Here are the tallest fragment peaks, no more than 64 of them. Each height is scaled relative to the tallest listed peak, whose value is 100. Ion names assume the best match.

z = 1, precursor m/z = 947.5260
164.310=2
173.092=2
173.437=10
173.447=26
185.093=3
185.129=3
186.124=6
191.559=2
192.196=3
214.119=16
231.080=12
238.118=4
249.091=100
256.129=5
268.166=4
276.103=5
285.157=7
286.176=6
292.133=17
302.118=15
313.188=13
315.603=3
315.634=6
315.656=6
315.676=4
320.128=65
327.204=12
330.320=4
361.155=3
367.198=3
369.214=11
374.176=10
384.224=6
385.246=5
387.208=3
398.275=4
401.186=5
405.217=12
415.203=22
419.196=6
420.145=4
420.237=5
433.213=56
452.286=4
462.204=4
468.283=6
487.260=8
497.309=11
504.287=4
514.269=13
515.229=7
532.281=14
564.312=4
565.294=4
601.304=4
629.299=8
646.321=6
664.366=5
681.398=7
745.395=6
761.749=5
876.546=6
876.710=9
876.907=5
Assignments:
249.091	b2
320.128	b3
433.213	b4
532.281	b5
646.321	b6
745.395	b7
185.129	y2-H2O
185.093	b2-CH4SO
256.129	b3-CH4SO
369.214	b4-CH4SO
415.203	b4-H2O
468.283	b5-CH4SO
514.269	b5-H2O
629.299	b6-NH3
681.398	b7-CH4SO
292.133	a3
405.217	a4
504.287	a5
173.092	internal TA
186.124	internal VN-CO
214.119	internal VN
268.166	internal TAL-H2O
285.157	internal NVA
286.176	internal TAL
313.188	internal VNV
327.204	internal LVN
384.224	internal VNVA
385.246	internal TALV
Candidates:
- M(+15.99)TALVNVAL	high
Calculated monoisotopic mass: 946.5158 Da
Precursor error: +3.1 ppm
Share of listed intensity explained: 66%
Backbone bonds with an ion: 6 of 8
Order taken from the database: M1-T2, A8-L9

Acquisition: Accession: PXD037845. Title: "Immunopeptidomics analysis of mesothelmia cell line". Organism of origin: Homo sapiens. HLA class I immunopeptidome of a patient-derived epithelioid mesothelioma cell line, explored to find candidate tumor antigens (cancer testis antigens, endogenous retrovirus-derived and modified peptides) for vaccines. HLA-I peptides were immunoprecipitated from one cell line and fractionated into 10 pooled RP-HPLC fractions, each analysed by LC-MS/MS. No protease was added before measurement. Spectra from Orbitrap Fusion.